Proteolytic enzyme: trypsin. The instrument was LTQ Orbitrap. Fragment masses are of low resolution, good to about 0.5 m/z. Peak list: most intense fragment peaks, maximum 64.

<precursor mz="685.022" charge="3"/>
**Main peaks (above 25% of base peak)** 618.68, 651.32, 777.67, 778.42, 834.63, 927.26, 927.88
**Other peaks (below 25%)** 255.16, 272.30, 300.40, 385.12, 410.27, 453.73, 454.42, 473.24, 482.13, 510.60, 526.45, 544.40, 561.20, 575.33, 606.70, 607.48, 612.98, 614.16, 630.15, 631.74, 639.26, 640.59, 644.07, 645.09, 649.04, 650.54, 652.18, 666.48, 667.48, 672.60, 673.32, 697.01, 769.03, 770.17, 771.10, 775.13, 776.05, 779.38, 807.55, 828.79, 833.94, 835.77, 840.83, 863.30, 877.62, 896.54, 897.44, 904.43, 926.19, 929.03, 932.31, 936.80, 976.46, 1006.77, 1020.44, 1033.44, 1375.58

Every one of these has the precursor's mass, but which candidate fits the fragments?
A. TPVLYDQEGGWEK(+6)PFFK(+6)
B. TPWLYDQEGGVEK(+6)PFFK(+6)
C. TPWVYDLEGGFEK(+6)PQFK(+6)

Result: B, TPWLYDQEGGVEK(+6)PFFK(+6).

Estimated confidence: 99%
Peak annotations: 778.42 -> y13²⁺ | 927.88 -> y15²⁺ | 834.63 -> y14²⁺ | 651.32 -> y16³⁺ | 510.60 -> y9²⁺ | 639.26 -> y11²⁺ | 877.62 -> b15²⁺ | 385.12 -> b3 | 575.33 -> y10²⁺ | 300.40 -> y2 | 1375.58 -> b12 | 544.40 -> y4 | 904.43 -> b7 | 807.55 -> y6 | 1033.44 -> b8 | 697.01 -> y12²⁺ | 976.46 -> y16²⁺